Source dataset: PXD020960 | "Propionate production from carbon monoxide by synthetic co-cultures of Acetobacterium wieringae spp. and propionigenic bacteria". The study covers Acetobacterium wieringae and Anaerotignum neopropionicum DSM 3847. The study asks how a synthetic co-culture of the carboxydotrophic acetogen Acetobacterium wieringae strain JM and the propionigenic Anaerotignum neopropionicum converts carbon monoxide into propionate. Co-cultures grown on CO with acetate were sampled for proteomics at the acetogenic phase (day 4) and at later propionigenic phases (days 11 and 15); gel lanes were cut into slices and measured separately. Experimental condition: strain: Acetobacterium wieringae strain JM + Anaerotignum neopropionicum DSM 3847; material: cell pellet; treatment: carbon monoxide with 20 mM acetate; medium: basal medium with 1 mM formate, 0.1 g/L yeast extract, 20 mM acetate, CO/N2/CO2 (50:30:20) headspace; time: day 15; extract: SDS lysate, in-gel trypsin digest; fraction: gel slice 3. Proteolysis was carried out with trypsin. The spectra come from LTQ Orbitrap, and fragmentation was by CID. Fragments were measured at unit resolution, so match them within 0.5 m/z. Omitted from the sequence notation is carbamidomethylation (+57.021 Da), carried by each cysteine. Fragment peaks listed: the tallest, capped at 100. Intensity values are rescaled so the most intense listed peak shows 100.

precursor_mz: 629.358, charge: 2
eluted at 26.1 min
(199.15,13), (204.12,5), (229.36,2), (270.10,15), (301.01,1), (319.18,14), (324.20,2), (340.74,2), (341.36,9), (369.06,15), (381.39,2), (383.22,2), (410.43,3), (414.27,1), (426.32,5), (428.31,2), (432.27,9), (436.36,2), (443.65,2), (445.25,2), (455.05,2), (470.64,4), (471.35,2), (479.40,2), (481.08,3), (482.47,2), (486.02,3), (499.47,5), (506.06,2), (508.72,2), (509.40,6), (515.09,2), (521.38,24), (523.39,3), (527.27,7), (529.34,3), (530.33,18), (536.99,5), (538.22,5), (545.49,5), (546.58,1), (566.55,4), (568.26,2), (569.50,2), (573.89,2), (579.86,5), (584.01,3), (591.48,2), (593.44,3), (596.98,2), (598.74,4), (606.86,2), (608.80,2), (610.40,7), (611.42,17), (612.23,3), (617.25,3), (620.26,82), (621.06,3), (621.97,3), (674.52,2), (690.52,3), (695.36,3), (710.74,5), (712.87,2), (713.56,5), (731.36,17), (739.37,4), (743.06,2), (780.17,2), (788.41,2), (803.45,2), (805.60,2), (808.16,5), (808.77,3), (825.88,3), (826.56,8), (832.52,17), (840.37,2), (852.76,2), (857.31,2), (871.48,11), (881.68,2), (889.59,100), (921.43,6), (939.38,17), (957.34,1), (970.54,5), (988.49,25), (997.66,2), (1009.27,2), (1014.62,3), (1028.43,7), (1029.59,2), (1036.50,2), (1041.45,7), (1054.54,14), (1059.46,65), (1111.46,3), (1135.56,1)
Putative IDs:
1. VVAVGTGEIIDGK: 99%
Modifications: none | Theoretical neutral mass: 1256.6976 Da | Matched intensity: 71% | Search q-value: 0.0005 | From protein: Co-chaperonin GroES (groS, A0A1F2PE24) | Position in protein: 40-52 | Order not fixed by the main ion series: G7-E8
Annotation:
mz,ion
889.59,y9
620.26,precursor-H2O²⁺
1059.46,y11
988.49,y10
521.38,y11-H2O²⁺
530.33,y11²⁺
731.36,y7
832.52,y8
939.38,b10
270.10,b3
369.06,b4
1054.54,b11
319.18,y3
199.15,b2
871.48,y9-H2O
432.27,y4
341.36,a4
826.56,b9
1041.45,y11-H2O
921.43,b10-H2O
509.40,b6-H2O
426.32,b5
970.54,y10-H2O
545.49,y5
204.12,y2
1111.46,b12
695.36,b8-H2O
1036.50,b11-H2O
546.58,y5 isotope